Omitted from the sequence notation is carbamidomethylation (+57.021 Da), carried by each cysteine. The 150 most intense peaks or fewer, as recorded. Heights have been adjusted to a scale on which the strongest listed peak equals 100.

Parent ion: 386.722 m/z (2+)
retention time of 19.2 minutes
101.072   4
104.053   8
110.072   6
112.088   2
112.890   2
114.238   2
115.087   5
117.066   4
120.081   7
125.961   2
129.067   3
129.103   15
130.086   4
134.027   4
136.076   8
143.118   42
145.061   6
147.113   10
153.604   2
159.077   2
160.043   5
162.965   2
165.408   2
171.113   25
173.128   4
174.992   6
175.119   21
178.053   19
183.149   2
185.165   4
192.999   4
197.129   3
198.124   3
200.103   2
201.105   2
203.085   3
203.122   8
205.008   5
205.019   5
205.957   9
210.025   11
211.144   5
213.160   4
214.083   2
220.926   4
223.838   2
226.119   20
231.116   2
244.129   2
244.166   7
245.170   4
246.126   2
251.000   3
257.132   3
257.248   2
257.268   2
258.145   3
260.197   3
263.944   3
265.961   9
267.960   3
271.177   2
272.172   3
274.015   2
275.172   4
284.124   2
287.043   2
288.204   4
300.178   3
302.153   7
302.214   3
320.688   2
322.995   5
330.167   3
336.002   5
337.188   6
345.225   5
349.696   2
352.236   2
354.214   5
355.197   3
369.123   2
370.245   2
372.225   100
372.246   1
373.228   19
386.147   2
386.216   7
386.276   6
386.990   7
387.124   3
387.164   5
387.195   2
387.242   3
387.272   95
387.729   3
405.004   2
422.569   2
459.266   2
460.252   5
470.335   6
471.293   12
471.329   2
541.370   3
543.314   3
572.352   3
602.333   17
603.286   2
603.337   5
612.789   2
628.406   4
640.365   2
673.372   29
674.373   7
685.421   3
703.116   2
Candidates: {"VAMVPQK": 0.99}
Modifications: none | Monoisotopic mass: 771.4313 Da | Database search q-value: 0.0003 | Protein's organism: Homo sapiens
Ion assignments: 101.072: imm. Q, 104.053: imm. M, 129.103: y1-H2O, 130.086: y1-NH3, 143.118: a2, 147.113: y1, 171.113: b2, 197.129: VP internal, 198.124: PQ-CO internal, 203.085: AM internal, 203.122: MV-CO internal, 226.119: PQ internal, 231.116: MV internal, 258.145: y2-NH3, 275.172: y2, 302.153: b3, 337.188: y6^2, 354.214: y3-H2O, 355.197: y3-NH3, 372.225: y3, 373.228: y3 iso1, 471.293: y4, 602.333: y5, 603.337: y5 iso1, 673.372: y6, 674.373: y6 iso1

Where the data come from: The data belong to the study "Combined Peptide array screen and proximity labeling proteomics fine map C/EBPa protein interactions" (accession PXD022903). The biological source of the sample is Homo sapiens. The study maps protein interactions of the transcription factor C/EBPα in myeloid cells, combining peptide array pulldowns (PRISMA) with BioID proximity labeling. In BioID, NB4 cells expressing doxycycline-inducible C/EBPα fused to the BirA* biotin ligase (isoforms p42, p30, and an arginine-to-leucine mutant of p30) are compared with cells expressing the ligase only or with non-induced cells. Proteins were digested with trypsin. Fragment ions were generated by HCD.